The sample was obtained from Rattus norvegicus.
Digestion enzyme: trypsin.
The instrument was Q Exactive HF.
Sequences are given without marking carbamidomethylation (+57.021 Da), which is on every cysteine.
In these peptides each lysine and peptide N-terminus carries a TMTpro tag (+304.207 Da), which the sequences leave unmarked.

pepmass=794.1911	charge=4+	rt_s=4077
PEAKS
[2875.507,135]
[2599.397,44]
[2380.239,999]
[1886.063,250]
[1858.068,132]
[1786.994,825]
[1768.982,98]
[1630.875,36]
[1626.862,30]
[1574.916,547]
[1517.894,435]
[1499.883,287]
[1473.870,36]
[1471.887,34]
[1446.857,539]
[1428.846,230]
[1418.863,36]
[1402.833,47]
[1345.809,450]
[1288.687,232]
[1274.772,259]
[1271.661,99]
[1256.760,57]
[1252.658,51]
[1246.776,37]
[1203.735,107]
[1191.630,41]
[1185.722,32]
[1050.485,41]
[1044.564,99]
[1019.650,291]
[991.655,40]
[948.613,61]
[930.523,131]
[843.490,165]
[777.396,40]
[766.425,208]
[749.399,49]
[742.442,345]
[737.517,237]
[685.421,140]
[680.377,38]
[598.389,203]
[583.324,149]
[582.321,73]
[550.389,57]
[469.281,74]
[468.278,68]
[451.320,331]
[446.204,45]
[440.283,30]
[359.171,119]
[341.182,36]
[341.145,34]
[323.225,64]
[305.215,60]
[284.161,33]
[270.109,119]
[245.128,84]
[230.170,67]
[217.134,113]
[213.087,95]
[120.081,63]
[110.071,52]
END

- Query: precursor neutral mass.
  It is 3172.735 Da, since (m/z − 1.00728) × 4 gives that value.

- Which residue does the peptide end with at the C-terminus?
  The residue is lysine (K).

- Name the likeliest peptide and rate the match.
  KPNAPSAATAGPDVPFNSTGSFK - firm, 99%

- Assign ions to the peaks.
  imm. F (120.081) | PD internal (213.087) | PF-CO internal (217.134) | PF internal (245.128) | GPD internal (270.109) | tag ion (305.215) | AGPD internal (341.145) | PFN internal (359.171) | PFNS internal (446.204) | y1 (451.320) | y2 (598.389) | y3 (685.421) | b1 (737.517) | y4 (742.442) | y5 (843.490) | y6 (930.523) | b3 (948.613) | a4 (991.655) | b4 (1019.650) | y7 (1044.564) | b6-H2O (1185.722) | y8 (1191.630) | b6 (1203.735) | a7 (1246.776) | b7-H2O (1256.760) | y9-NH3 (1271.661) | b7 (1274.772) | y9 (1288.687) | b8 (1345.809) | a9 (1418.863) | b9-H2O (1428.846) | b9 (1446.857) | b10-H2O (1499.883) | b10 (1517.894) | b11 (1574.916) | b13-H2O (1768.982) | b13 (1786.994) | a14 (1858.068) | b14 (1886.063)

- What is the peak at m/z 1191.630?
  The peak at m/z 1191.630 comes from y8, that is, the last 8 residues (FNSTGSFK), charge 1+.

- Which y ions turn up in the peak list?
  y1, y2, y3, y4, y5, y6, y7, y8 and y9.

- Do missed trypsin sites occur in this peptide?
  No missed sites.

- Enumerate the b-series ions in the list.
  b1, b3, b4, b6, b7, b8, b9, b10, b11, b13 and b14.